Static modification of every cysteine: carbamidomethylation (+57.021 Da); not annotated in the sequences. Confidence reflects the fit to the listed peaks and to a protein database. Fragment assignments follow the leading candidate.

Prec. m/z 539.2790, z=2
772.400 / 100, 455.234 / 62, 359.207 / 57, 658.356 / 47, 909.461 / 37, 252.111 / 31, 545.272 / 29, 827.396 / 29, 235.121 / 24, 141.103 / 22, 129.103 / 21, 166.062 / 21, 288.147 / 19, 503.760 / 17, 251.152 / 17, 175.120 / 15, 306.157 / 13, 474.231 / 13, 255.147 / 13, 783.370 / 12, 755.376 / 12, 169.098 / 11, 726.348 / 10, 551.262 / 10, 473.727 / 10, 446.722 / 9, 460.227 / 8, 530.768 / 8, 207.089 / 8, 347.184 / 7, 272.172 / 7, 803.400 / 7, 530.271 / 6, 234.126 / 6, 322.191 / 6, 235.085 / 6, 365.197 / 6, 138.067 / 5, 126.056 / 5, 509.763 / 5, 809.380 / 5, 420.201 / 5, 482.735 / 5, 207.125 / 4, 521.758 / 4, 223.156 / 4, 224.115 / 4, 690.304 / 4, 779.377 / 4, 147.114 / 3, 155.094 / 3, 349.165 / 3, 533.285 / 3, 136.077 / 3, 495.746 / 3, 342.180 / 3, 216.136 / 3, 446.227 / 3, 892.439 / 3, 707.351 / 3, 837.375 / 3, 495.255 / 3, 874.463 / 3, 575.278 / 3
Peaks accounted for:
y1 175.12
y2 272.17
y3 359.21
y4 474.23
y5 545.27
y6 658.36
y7 772.40
y8 909.46
y8^2 455.23
y9^2 503.76
b2 169.10
b3 306.16
b4 420.20
b5 533.29
y2-17 255.15
y3-17 342.18
y7-17 755.38
y8-17 892.44
y8-18^2 446.23
y8-17^2 446.72
b3-18 288.15
a2 141.10
precursor-18^2 530.27
precursor-17^2 530.77
internal-PH-28 207.13
internal-HN-28 224.12
internal-PH 235.12
internal-HN 252.11
internal-PHN 349.17
internal-HNL 365.20
Proposed peptides: {"APHNLADSPR": "99%"}
Chemical formula: C45H72N16O15; Calculated mass: 1076.5363 Da; Precursor error: +6.6 ppm; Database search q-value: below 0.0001; Species: Bombyx mori; Precursor neutral mass: 1076.543 Da

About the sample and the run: Organism(s): Bombyx mori. Experimental condition: material: whole animal; time: egg, freshly laid (white); stage: egg. Enzyme: trypsin. Run on Orbitrap Exploris 480, fragmented with HCD.